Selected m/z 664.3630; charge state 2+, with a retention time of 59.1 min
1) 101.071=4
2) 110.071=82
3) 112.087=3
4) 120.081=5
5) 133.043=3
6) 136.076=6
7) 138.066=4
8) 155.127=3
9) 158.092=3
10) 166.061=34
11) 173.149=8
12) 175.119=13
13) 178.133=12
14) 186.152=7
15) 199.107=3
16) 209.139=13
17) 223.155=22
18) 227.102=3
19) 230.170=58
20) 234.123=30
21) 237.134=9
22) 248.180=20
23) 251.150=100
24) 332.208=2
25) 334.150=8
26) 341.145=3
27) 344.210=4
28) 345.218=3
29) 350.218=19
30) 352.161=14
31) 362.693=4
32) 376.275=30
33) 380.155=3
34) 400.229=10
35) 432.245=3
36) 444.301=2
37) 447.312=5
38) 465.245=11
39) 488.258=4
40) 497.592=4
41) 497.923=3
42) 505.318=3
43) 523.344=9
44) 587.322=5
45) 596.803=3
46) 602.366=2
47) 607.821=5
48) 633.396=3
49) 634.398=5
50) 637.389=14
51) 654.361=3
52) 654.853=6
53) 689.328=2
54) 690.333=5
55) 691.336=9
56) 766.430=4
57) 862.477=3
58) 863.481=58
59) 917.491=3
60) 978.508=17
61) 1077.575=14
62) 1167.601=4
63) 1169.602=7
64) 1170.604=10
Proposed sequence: LHVDPENFK[+229.1629] - 99%
Mods: a TMT 6/10/11-plex tag on K9; Elemental formula: C58[13C]4H95N14[15N]O17; Calculated monoisotopic mass: 1326.7135 Da; Matched intensity: 66%; Backbone bonds with an ion: 8 of 8; Residues whose order the peaks leave open: none
Fragment matches: y1 376.28, y2 523.34, y3 637.39, y4 766.43, y5 863.48, y5^2 432.25, y6 978.51, y7 1077.58, y8^2 607.82, b2 251.15, b3 350.22, b4 465.25, b6 691.34, b3-H2O 332.21, a2 223.16, internal PE-CO 199.11, internal HV-CO 209.14, internal PE 227.10, internal HV 237.13, internal PEN 341.15, internal HVD 352.16, H immonium 110.07, F immonium 120.08, tag ion 230.17

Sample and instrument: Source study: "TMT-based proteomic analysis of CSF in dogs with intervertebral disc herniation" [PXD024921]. Biological source: Canis lupus familiaris. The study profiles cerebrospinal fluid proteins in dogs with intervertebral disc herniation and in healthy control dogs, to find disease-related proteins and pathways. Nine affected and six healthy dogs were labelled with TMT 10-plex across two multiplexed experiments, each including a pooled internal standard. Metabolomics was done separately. The proteins underwent trypsin digestion. Instrument | Q Exactive Plus.